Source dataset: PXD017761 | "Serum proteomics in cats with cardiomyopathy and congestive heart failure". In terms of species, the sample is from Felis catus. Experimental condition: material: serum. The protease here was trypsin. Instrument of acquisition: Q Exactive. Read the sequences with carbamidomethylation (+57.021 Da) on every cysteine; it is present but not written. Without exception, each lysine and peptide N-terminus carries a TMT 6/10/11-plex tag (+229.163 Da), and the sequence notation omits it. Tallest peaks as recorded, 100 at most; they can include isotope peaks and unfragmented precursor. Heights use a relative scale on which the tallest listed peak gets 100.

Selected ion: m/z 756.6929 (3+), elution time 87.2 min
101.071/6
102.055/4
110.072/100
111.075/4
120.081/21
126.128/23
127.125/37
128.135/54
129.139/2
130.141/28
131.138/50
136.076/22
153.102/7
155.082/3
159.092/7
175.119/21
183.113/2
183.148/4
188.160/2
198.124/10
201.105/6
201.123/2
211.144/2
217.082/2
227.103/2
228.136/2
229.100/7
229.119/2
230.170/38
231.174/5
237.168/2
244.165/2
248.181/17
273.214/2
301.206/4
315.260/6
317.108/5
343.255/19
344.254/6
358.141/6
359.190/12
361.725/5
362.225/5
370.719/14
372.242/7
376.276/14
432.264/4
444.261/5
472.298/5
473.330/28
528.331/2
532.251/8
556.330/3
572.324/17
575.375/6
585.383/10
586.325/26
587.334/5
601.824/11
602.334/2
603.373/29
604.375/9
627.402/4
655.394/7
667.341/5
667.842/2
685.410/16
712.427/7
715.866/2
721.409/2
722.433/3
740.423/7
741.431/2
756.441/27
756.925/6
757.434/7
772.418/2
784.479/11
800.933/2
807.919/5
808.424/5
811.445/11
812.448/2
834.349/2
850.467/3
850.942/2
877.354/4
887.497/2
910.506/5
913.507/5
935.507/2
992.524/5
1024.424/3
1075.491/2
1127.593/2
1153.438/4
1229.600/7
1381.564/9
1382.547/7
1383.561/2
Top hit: IPYHFPMEFTEDNQDR - 99%
PTMs: only the fixed ones
Calculated mass: 2267.0520 Da
Mass error: +2.1 ppm
Protein match: Clusterin (CLU, A0ABI7ZKA4)
Location: 264-279
Fragment annotation:
101.071: imm Q
102.055: imm E
110.072: imm H
111.075: imm H 13C
120.081: imm F
126.128: tag reporter
127.125: tag reporter
128.135: tag reporter
129.139: tag reporter
130.141: tag reporter
131.138: tag reporter
136.076: imm Y
175.119: y1
230.170: cleaved tag
231.174: cleaved tag 13C
315.260: a1
343.255: b1
358.141: internal-PME
370.719: b4++
444.261: b5++
532.251: y4
575.375: a3
603.373: b3
604.375: b3 13C
722.433: b4-H2O
740.423: b4
741.431: b4 13C
877.354: y7
887.497: b5
1024.424: y8
1381.564: y11